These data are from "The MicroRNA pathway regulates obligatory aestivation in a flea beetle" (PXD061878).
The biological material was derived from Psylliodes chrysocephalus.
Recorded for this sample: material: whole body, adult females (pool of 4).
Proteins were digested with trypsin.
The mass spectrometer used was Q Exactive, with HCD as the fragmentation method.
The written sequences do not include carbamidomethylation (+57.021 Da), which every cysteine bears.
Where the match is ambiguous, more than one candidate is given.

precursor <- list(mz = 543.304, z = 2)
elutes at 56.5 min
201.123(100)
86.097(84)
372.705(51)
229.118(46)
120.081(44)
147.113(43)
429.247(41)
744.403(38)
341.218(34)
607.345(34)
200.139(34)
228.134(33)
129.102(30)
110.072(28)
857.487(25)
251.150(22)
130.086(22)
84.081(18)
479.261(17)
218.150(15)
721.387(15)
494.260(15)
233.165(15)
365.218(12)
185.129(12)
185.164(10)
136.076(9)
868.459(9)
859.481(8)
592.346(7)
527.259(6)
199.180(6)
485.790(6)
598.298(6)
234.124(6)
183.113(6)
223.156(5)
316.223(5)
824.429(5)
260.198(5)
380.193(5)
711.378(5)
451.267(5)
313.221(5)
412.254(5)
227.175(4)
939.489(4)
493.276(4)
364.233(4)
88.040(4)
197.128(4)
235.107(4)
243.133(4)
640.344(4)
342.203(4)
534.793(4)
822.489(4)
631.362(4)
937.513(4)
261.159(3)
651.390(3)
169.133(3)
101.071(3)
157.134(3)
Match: DILHLEFAK
How sure: firm
Monoisotopic mass: 1084.5917 Da
Cleavages seen: 8 of 8
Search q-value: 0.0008
Protein match: Alpha-actinin, sarcomeric (PSYICH_LOCUS5733, A0A9P0CRR4)
Organism: Psylliodes chrysocephalus
Observed mass: 1084.593 Da
Peptide ends: one end was not made by the enzyme
Peak annotations: 84.081 is K-NH3 immonium | 86.097 is L/I immonium | 88.040 is a1 | 110.072 is H immonium | 120.081 is F immonium | 129.102 is y1-H2O | 130.086 is y1-NH3 | 147.113 is y1 | 199.180 is internal IL-CO | 200.139 is y2-H2O | 201.123 is a2 | 218.150 is y2 | 223.156 is internal LH-CO | 227.175 is internal IL | 229.118 is b2 | 243.133 is internal LE | 251.150 is internal LH | 342.203 is b3 | 364.233 is internal ILH | 365.218 is y3 | 372.705 is y6^2 | 380.193 is internal HLE | 429.247 is y7^2 | 451.267 is a4 | 479.261 is b4 | 485.790 is y8^2 | 493.276 is internal LHLE | 494.260 is y4 | 527.259 is internal HLEF | 534.793 is parent-NH3^2 | 592.346 is b5 | 607.345 is y5 | 721.387 is b6 | 744.403 is y6 | 857.487 is y7 | 868.459 is b7 | 939.489 is b8